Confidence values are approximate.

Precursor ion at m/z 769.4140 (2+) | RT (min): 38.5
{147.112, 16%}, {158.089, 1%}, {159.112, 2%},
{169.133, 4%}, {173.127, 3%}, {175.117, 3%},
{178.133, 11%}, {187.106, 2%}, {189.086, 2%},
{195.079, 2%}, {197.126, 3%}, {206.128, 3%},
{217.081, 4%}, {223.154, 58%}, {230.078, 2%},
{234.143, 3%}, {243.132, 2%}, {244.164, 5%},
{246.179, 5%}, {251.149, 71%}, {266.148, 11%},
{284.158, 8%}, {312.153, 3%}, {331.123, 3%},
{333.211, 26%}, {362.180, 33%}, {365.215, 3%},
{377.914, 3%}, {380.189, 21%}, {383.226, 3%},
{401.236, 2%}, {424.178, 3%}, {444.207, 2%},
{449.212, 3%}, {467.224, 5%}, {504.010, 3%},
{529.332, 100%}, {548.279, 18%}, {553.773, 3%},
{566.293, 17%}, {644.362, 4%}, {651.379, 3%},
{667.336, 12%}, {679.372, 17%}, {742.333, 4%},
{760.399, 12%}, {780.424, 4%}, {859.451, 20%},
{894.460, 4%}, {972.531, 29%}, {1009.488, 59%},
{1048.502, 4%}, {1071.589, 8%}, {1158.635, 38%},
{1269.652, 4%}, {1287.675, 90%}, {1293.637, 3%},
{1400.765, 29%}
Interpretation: HLESVLTNDPVSVK
Est. probability: 99%
Chemical formula: C67H112N18O23 | Precursor mass error: -0.9 ppm | Neutral mass: 1536.813 Da | Cleavage: one end was not made by the enzyme | Order not fixed by the main ion series: none
Identified fragments:
147.112: y1
159.112: internal-SV-CO
169.133: internal-PV-CO
187.106: internal-SV
189.086: internal-ES-CO
197.126: internal-PV
217.081: internal-ES
223.154: a2
230.078: internal-ND
243.132: internal-LE
246.179: y2
251.149: b2
266.148: internal-PVS-H2O
284.158: internal-PVS
312.153: internal-DPV
331.123: internal-TND
333.211: y3
362.180: b3-H2O
380.189: b3
383.226: internal-PVSV
401.236: internal-SVLT
444.207: internal-LTND
449.212: b4-H2O
467.224: b4
529.332: y5
548.279: b5-H2O
553.773: b10++
566.293: b5
644.362: y6
651.379: a6
679.372: b6
760.399: prec-H2O++
780.424: b7
859.451: y8
894.460: b8
972.531: y9
1009.488: b9
1071.589: y10
1158.635: y11
1269.652: y12-H2O
1287.675: y12
1400.765: y13

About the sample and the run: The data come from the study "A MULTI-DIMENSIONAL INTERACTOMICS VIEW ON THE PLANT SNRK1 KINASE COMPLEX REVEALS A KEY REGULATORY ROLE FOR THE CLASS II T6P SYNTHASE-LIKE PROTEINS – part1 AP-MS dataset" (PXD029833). The sample comes from Arabidopsis thaliana. The peptides come from proteins digested with trypsin.